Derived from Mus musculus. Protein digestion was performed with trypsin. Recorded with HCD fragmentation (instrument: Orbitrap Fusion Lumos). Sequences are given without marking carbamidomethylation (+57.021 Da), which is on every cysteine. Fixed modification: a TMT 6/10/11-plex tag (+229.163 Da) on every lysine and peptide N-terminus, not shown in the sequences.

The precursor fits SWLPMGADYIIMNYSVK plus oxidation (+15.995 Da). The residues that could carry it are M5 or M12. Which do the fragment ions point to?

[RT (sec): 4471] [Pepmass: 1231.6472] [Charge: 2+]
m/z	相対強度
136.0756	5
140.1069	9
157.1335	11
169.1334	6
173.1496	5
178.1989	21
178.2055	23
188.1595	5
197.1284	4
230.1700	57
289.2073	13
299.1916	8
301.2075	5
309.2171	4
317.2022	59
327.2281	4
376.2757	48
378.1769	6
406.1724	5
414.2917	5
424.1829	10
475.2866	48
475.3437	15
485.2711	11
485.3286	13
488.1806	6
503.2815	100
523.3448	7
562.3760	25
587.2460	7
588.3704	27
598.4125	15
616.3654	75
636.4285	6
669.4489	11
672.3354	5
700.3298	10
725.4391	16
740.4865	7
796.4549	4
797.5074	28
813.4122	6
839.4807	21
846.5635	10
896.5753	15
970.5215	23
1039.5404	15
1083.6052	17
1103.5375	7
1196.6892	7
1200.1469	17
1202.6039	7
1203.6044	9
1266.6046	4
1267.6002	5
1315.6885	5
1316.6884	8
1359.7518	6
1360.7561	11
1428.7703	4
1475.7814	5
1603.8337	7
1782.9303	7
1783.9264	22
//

ion(s): y6 at 970.5215, y7 at 1083.6052 and b8 at 1103.5375 | fits: M5 | does not fit: M12. site: M5 | peptide: SWLPM(+15.99)GADYIIMNYSVK.

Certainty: firm
Ion assignments: 136.0756 [imm. Y], 230.1700 [cleaved tag], 289.2073 [a1], 317.2022 [b1], 376.2757 [y1], 475.2866 [a2], 475.3437 [y2], 485.2711 [b2-H2O], 488.1806 [int(PM(+15.99)GAD)], 503.2815 [b2], 562.3760 [y3], 588.3704 [a3], 616.3654 [b3], 725.4391 [y4], 796.4549 [b5-CH4SO], 839.4807 [y5], 970.5215 [y6], 1039.5404 [b8-CH4SO], 1083.6052 [y7], 1103.5375 [b8], 1196.6892 [y8], 1202.6039 [b9-CH4SO], 1203.6044 [b9-CH4SO 13C], 1266.6046 [b9], 1267.6002 [b9 13C], 1315.6885 [b10-CH4SO], 1359.7518 [y9], 1428.7703 [b11-CH4SO], 1782.9303 [y14-CH4SO]